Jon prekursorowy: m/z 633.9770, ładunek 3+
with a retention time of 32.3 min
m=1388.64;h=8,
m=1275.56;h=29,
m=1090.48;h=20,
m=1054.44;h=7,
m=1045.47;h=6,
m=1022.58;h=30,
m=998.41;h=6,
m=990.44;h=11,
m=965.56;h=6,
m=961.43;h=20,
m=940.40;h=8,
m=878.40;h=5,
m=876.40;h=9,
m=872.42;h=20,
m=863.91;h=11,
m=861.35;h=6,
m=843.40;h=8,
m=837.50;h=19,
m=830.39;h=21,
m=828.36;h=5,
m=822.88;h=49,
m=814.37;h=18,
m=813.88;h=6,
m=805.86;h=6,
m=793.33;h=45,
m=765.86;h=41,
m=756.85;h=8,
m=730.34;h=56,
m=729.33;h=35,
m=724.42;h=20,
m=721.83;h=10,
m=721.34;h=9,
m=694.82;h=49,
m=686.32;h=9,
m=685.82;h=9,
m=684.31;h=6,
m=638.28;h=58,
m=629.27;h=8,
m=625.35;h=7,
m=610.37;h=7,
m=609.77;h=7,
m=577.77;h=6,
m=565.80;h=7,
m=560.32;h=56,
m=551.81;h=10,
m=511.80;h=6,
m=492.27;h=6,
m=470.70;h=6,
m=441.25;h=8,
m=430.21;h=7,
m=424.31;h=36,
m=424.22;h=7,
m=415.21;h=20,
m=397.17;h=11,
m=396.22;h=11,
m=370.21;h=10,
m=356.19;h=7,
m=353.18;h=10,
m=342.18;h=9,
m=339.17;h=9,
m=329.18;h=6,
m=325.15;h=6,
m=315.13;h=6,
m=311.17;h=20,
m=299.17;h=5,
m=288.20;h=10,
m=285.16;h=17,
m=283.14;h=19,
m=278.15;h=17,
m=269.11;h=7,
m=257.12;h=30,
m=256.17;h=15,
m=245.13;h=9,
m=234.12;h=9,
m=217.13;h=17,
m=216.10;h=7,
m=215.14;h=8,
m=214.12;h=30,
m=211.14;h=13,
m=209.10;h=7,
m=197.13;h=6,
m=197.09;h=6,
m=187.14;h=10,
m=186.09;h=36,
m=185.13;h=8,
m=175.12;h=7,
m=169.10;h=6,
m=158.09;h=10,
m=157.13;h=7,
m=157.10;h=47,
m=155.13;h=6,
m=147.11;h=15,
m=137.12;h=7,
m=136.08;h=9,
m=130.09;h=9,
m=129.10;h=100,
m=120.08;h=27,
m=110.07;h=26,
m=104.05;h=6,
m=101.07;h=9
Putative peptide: GVVNAALGQEMGSRDHMK - high
Modifications: none
Theoretical neutral mass: 1898.9091 Da
Explained intensity: 59%
Source protein: Intraflagellar transport protein 56 (IFT56, A0AVF1)
Protein positions: 323-340
Observed mass: 1898.909 Da
Order not shown by the fragments: G1-V2, G12-D15
Peak labels:
| m/z | ion |
|---|---|
| 147.11 | y1 |
| 278.15 | y2 |
| 415.21 | y3 |
| 830.39 | y7 |
| 961.43 | y8 |
| 1090.48 | y9 |
| 609.77 | y10 2+ |
| 1275.56 | y11 |
| 638.28 | y11 2+ |
| 1388.64 | y12 |
| 694.82 | y12 2+ |
| 730.34 | y13 2+ |
| 765.86 | y14 2+ |
| 822.88 | y15 2+ |
| 872.42 | y16 2+ |
| 157.10 | b2 |
| 256.17 | b3 |
| 370.21 | b4 |
| 441.25 | b5 |
| 130.09 | y1-NH3 |
| 629.27 | y11-H2O 2+ |
| 685.82 | y12-H2O 2+ |
| 721.34 | y13-H2O 2+ |
| 721.83 | y13-NH3 2+ |
| 756.85 | y14-H2O 2+ |
| 813.88 | y15-H2O 2+ |
| 814.37 | y15-NH3 2+ |
| 863.91 | y16-NH3 2+ |
| 353.18 | b4-NH3 |
| 424.22 | b5-NH3 |
| 129.10 | a2 |
| 157.13 | int. AL-CO |
| 158.09 | int. NA-CO |
| 185.13 | int. AL |
| 186.09 | int. NA |
| 214.12 | int. VN |
| 257.12 | int. NAA |
| 269.11 | int. HM |
| 285.16 | int. VNA |
| 299.17 | int. LGQ |
| 315.13 | int. GQE |
| 356.19 | int. VNAA |
| 101.07 | immonium Q |
| 104.05 | immonium M |
| 110.07 | immonium H |
| 686.32 | y12-H2O 2+ 13C |

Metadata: Organism: Homo sapiens. Sample details: strain: HEK293; material: cells; extract: total proteome; method: SILAC labelling; fraction: 03. Cleavage enzyme: trypsin. Fragment ions were generated by HCD.